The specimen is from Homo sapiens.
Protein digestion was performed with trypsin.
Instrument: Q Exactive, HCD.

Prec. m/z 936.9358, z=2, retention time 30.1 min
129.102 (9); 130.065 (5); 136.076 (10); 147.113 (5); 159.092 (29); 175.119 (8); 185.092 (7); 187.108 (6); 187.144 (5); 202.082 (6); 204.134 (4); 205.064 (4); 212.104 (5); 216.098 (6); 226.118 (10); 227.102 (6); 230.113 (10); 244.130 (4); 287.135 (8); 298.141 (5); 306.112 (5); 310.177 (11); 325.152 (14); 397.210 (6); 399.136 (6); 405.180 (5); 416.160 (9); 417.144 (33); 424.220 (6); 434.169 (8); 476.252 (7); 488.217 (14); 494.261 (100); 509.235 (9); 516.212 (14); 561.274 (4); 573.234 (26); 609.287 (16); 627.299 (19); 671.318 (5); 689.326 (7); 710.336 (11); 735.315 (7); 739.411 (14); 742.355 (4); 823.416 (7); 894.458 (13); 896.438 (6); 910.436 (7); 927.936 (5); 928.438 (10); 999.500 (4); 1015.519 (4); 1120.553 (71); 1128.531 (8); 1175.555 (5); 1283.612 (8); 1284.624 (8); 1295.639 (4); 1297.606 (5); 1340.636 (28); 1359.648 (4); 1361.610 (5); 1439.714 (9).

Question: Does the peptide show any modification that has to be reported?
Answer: Yes. Present: oxidation on M4.

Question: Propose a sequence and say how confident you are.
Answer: QTGM[Oxidation]VGYPEALTDPSYK
Est. probability: 0.99
Next best: none

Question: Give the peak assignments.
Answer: 129.102 [y1-H2O]; 136.076 [immonium Y]; 147.113 [y1]; 185.092 [int(PS)]; 205.064 [int(GM[Oxidation])]; 212.104 [b2-H2O]; 227.102 [int(PE)]; 230.113 [b2]; 287.135 [b3]; 298.141 [int(PEA)]; 306.112 [int(TGM[Oxidation])]; 310.177 [y2]; 397.210 [y3]; 405.180 [int(TGM[Oxidation]V)]; 416.160 [b4-H2O]; 417.144 [b4-NH3]; 434.169 [b4]; 476.252 [y4-H2O]; 494.261 [y4]; 516.212 [b5-NH3]; 573.234 [b6-NH3]; 609.287 [y5]; 627.299 [int(PEALTD)]; 689.326 [b7-CH4SO]; 710.336 [y6]; 735.315 [b7-H2O]; 823.416 [y7]; 894.458 [y8]; 927.936 [precursor-H2O 2+]; 1120.553 [y10]; 1283.612 [y11]; 1284.624 [y11 M+1]; 1340.636 [y12]; 1361.610 [b13-H2O]; 1439.714 [y13]

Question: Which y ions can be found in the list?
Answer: y1, y2, y3, y4, y5, y6, y7, y8, y10, y11, y12 and y13.

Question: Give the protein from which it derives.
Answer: Multifunctional protein CAD (CAD, P27708), residues 30 to 46.

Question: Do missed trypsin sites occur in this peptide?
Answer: None present.

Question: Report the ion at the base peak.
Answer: m/z 494.261 corresponds to y4, i.e. the last 4 residues (PSYK), charge 1+.